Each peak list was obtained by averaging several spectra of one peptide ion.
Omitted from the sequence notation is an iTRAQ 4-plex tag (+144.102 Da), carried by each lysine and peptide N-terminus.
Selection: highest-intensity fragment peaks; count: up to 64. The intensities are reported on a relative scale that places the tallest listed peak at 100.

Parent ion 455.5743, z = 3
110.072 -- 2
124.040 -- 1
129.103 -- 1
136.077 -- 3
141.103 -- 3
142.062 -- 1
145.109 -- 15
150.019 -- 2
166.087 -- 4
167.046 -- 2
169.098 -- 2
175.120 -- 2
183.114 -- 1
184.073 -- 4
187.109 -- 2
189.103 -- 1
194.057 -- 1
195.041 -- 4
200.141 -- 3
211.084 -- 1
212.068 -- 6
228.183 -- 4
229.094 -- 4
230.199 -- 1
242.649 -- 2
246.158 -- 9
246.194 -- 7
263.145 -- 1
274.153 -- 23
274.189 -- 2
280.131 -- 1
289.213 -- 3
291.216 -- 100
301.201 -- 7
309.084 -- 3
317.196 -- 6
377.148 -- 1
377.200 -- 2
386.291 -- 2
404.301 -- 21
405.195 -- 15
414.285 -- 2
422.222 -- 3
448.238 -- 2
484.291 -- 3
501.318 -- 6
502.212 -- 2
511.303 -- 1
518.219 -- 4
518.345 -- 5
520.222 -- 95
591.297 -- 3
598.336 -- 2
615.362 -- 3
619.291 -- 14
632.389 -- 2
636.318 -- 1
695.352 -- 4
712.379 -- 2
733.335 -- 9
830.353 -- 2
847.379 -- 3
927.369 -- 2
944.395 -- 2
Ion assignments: 291.216 is y1, 404.301 is y2, 518.345 is y3, 632.389 is y4, 274.153 is b1, 405.195 is b2, 520.222 is b3, 619.291 is b4, 733.335 is b5, 847.379 is b6, 274.189 is y1-NH3, 386.291 is y2-H2O, 501.318 is y3-NH3, 615.362 is y4-NH3, 502.212 is b3-H2O, 830.353 is b6-NH3, 944.395 is b7-NH3, 246.158 is a1, 377.200 is a2, 591.297 is a4, 229.094 is internal NN, 145.109 is tag ion
Match: EMDVNNNIK (near certain)
Mods: only the fixed ones | Theoretical neutral mass: 1363.7009 Da | Intensity explained: 75% | Residues the ladder does not order: none

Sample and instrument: Species: Plasmodium falciparum. The technique used to fragment the peptides was HCD.